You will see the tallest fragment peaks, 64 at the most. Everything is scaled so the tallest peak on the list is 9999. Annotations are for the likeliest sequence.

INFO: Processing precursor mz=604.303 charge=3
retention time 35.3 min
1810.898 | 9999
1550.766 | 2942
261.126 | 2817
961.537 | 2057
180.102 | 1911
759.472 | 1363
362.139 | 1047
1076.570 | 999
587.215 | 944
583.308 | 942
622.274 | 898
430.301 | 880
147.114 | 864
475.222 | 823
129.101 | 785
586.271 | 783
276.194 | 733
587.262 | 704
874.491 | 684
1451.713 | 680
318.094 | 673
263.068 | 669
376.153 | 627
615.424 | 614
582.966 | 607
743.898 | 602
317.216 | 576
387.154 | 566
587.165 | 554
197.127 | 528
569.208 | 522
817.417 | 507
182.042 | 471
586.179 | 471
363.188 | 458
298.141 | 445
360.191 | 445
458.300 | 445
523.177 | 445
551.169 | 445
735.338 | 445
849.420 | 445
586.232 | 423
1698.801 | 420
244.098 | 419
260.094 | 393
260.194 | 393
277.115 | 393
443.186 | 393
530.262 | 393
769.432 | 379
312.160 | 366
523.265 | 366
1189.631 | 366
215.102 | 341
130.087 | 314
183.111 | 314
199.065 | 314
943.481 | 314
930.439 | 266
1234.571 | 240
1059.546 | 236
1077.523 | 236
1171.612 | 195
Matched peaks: parent at 1810.898; y15 at 1550.766; b2 at 261.126; y10 at 961.537; y8 at 759.472; internal-M(+15.99)VD at 362.139; y11 at 1076.570; y4 at 430.301; y1 at 147.114; b4 at 475.222; y1-18 at 129.101; y9 at 874.491; y14 at 1451.713; internal-DSD at 318.094; internal-DM(+15.99)L at 376.153; y6 at 615.424; parent-64^3 at 582.966; y3 at 317.216; b2-64 at 197.127; b3 at 360.191; b6 at 735.338; y16^2 at 849.420; y2 at 260.194; y11-17^2 at 530.262; y12 at 1189.631; y1-17 at 130.087; y11-17 at 1059.546; y12-18 at 1171.612
Interpretation: IM(+15.99)VDM(+15.99)LDSDGSGKLGLK (confidence 99%)
PTMs: oxidation on M2 and oxidation on M5
Elemental formula: C75H131N19O28S2
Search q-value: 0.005
Protein match: Calpain-2 catalytic subunit (CAPN2, P17655)
Location: 579-595
Species: Homo sapiens
Measured neutral mass: 1809.887 Da

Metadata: The sample originates from Homo sapiens. The sample: material: in vitro protein digest (troponin T and calpain); treatment: calpain digestion. The digesting enzyme was trypsin. Source instrument: TripleTOF 5600.